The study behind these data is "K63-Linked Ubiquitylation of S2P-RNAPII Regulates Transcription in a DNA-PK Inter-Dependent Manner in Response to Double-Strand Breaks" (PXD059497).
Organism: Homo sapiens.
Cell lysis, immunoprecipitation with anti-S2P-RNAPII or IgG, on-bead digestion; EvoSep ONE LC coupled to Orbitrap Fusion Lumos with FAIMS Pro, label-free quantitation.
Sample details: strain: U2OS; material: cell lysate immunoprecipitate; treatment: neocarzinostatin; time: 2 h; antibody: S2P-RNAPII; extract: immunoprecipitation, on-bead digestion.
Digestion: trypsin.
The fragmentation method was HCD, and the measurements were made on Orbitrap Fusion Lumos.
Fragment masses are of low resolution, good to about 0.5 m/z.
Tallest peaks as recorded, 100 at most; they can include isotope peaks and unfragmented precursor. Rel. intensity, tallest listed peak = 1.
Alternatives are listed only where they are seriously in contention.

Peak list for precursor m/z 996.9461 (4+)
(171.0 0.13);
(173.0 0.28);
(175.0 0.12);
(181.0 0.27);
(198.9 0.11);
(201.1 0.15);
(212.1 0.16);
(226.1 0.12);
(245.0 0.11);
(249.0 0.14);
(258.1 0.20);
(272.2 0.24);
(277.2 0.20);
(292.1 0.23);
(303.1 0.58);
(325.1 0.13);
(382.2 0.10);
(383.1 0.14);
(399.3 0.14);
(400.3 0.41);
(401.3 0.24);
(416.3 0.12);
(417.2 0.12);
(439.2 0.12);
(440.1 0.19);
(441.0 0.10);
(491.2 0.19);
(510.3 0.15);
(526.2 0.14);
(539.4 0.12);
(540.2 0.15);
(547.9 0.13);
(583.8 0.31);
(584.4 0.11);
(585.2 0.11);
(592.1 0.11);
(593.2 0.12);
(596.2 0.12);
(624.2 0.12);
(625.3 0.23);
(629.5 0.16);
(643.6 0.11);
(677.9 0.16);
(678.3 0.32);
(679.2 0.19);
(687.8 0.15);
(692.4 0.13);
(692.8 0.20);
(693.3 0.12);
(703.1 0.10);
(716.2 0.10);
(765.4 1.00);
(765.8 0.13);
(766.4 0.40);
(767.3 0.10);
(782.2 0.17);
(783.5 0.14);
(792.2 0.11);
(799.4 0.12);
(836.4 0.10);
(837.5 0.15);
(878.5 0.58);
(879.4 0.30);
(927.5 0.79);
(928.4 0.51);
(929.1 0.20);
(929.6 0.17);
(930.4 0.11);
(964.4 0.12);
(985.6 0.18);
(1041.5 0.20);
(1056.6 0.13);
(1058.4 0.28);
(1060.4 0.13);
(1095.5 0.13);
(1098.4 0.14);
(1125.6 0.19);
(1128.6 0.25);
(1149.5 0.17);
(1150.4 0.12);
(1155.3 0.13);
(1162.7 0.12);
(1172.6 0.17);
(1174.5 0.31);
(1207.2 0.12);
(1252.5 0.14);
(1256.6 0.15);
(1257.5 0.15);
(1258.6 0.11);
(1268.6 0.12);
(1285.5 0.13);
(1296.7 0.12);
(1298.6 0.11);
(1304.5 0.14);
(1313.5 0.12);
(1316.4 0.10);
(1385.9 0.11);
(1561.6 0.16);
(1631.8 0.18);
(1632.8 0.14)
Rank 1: SLGSLPKVEETDMEDEFEQPTMSFESYLSYDQPR (fairly high)
Elemental formula: C173H258N40O64S2 | Calculated monoisotopic mass: 3983.7605 Da | Precursor error: -1.3 ppm | Intensity explained: 24% | Precursor neutral mass: 3983.755 Da
Ion assignments: y1 175.0 | y2 272.2 | y3 400.3 | y5 678.3 | y6 765.4 | y7 878.5 | y8 1041.5 | y9 1128.6 | y10 1257.5 | b2 201.1 | b12 1256.6 | b15 1631.8 | b3 or y4²⁺ 258.1 | y7 13C 879.4 | y10 13C 1258.6 | b15 13C 1632.8